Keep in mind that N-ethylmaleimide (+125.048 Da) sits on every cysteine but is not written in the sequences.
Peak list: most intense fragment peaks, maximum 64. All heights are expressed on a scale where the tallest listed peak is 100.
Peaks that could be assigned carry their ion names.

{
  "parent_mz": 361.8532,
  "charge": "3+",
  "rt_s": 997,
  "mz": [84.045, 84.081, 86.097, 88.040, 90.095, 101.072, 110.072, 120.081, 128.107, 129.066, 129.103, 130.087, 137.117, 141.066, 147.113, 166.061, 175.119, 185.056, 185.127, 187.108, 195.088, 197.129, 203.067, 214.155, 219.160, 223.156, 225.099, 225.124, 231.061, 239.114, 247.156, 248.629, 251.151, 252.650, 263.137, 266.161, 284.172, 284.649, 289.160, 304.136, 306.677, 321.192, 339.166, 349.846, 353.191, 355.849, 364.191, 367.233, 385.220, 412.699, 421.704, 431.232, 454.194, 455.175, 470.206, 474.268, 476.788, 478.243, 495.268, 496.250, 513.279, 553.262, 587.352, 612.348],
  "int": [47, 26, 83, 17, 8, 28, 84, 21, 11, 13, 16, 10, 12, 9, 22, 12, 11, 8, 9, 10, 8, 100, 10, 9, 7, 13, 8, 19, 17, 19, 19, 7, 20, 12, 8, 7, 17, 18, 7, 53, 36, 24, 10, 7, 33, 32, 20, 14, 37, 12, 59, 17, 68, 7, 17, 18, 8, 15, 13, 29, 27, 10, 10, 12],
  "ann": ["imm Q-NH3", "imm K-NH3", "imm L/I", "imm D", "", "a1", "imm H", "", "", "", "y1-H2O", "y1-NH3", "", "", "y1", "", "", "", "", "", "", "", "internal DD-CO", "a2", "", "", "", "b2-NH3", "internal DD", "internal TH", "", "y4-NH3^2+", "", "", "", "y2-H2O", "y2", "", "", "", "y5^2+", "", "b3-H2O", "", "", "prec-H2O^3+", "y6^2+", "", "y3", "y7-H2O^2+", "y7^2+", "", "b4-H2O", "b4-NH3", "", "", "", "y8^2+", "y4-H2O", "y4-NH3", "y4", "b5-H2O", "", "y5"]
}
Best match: QLDDVQTHK (prob. 99%)
Modifications: none
Formula: C45H74N14O17
Calculated mass: 1082.5356 Da
Precursor mass error: +2.0 ppm
Share of listed intensity explained: 60%
Backbone bonds with an ion: 8 of 8
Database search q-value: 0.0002
Organism: Drosophila melanogaster
Neutral mass: 1082.538 Da

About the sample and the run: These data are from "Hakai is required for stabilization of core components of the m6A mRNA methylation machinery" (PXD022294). The sample material stems from Drosophila melanogaster. Sample details: strain: S2R+; material: cells; silac mix: Hakai knockdown (heavy) vs lacZ control knockdown (light), forward. enzyme=trypsin. Spectra from Q Exactive Plus, fragmentation method HCD.